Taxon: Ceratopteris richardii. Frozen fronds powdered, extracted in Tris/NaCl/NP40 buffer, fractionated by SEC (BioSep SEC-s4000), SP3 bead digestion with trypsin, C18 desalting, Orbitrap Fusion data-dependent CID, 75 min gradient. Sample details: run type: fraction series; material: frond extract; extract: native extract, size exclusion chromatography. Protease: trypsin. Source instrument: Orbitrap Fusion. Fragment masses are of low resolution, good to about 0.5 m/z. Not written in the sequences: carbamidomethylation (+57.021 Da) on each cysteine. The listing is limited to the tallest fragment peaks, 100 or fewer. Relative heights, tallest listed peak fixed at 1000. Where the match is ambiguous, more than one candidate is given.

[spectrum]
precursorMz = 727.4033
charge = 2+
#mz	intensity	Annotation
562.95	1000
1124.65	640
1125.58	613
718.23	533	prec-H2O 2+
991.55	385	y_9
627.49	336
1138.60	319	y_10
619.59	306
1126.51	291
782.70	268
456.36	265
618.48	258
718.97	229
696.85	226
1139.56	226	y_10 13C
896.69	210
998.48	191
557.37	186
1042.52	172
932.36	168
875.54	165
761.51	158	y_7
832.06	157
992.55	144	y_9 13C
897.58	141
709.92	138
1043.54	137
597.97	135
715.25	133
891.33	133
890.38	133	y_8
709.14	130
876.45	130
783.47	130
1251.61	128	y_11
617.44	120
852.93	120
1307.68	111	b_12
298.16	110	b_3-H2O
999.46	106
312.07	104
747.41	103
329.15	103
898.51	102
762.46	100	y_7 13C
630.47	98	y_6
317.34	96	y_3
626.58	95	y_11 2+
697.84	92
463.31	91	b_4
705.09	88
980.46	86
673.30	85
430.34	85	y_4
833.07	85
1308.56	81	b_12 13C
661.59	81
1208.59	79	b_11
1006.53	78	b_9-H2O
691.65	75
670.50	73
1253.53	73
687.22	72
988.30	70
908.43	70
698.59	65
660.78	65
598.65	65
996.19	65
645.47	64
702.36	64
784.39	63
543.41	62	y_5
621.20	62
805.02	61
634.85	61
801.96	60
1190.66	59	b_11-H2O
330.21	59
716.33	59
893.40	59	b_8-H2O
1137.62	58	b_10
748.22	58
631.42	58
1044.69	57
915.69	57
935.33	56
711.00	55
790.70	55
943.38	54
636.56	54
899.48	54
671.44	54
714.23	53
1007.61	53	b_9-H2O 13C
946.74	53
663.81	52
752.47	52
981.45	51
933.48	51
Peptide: TTIFTEMSILAVK
Certainty: 99%
Modifications: none; Molecular formula: C66H112N14O20S; Calculated mass: 1452.7898 Da; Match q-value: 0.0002; Species: Ceratopteris richardii; Order not fixed by the main ion series: none